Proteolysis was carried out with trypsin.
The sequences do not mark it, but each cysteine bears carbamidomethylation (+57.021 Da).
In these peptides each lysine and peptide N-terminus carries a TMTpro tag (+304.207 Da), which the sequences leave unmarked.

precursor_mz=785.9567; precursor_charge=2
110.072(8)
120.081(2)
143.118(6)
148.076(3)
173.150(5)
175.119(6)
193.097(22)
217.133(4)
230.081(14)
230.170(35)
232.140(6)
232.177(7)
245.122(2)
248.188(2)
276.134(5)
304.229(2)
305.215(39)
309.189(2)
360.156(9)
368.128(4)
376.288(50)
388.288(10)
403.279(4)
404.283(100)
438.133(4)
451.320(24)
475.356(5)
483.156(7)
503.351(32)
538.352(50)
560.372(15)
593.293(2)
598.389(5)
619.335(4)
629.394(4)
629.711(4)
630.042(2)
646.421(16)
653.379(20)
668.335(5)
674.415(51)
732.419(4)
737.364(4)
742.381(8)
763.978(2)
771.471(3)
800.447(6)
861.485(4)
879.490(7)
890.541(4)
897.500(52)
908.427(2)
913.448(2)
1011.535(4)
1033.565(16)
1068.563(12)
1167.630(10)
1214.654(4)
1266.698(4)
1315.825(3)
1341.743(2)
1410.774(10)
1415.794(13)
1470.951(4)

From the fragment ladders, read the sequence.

The precursor ion at m/z 785.9567 carries charge 2+, so its neutral mass is 1569.899 Da.

y series, read from the C-terminus, beginning at water plus a proton (19.018):
y1 451.320: +432.302 = K(+304.21)
y2 538.352: +87.032 = S
y3 653.379: +115.027 = D
y4 800.447: +147.068 = F
y5 897.500: +97.053 = P
y6 1011.535: +114.035 = N
y7 1068.563: +57.028 = G
y8 1167.630: +99.067 = V
The whole peptide (MH+) lies 403.28 above the last y ion, matching V with the terminal +304.21

b series, read from the N-terminus, starting from a proton (1.007):
b1 404.283: +403.276 = V with the terminal +304.21
b2 503.351: +99.068 = V
b3 560.372: +57.021 = G
b4 674.415: +114.043 = N
b5 771.471: +97.056 = P
b7 1033.565: +262.094 = possibly D + F, or M + M (order not shown)
Gap between the last b ion and the whole peptide (MH+, less water): 519.33 = possibly K(+304.21) + S (order not shown)

The spectrum matches VVGNPFDSK, whose calculated mass is 1569.901 Da.

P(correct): 0.99
Fragment matches: 120.081 is immonium F, 305.215 is cleaved tag, 360.156 is internal PFD, 376.288 is a1, 404.283 is b1, 451.320 is y1, 475.356 is a2, 503.351 is b2, 538.352 is y2, 560.372 is b3, 646.421 is a4, 653.379 is y3, 674.415 is b4, 771.471 is b5, 800.447 is y4, 879.490 is y5-H2O, 897.500 is y5, 1011.535 is y6, 1033.565 is b7, 1068.563 is y7, 1167.630 is y8